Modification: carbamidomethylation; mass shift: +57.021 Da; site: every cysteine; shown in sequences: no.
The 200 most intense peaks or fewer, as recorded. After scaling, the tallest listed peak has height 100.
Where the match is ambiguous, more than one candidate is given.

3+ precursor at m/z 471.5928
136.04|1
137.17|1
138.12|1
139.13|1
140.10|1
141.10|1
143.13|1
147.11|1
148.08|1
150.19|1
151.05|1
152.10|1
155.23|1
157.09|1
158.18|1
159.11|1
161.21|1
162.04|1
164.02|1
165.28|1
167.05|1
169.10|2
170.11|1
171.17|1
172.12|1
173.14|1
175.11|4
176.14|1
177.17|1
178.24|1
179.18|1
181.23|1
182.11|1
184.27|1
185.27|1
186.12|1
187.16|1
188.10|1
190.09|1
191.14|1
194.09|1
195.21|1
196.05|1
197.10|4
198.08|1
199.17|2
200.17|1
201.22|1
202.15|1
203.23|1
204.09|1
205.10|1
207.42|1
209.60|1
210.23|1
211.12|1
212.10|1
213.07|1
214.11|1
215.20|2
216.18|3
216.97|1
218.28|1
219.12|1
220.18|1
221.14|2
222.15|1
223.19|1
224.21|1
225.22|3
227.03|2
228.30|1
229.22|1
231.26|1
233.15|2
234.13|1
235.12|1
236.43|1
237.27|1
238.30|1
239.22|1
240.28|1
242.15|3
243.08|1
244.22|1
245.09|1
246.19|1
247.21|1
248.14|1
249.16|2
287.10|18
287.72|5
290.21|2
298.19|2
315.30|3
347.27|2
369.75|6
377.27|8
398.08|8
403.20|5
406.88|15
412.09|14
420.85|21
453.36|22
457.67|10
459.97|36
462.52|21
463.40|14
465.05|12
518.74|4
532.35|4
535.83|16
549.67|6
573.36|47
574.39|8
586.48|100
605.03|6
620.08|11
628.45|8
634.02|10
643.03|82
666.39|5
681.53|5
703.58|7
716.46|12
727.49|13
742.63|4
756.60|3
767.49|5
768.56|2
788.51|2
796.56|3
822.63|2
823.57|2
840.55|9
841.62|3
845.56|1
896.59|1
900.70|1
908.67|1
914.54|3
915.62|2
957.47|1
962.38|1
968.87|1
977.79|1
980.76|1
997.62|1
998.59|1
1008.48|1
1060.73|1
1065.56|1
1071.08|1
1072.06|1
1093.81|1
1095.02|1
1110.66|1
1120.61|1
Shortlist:
* KLTGVFGHPVSDR (near certain, 99%)
Modifications: none
Share of listed intensity explained: 59%
Bond coverage: 10 of 12
Annotated peaks:
mz,ion
175.11,y1
225.22,b2-17
242.15,b2
287.10,y5(2+)
290.21,y2
377.27,y3
412.09,b8-18(2+)
420.85,b8(2+)
457.67,y8(2+)
535.83,y10(2+)
573.36,y5
574.39,y5 M+1
586.48,y11(2+)
620.08,b12(2+)
628.45,b6-18
634.02,y12-18(2+)
643.03,y12(2+)
703.58,b7
767.49,y7
768.56,y7 M+1
840.55,b8
841.62,b8 M+1
914.54,y8
915.62,y8 M+1

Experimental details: Derived from Staphylococcus aureus subsp. aureus str. Newman. Recorded for this sample: strain: Newman; material: cells; medium: chemically defined medium without methionine; treatment: methionine addition after methionine deprivation; dose: 10 mM methionine. Proteolytic enzyme: trypsin. Fragment masses are of low resolution, good to about 0.5 m/z.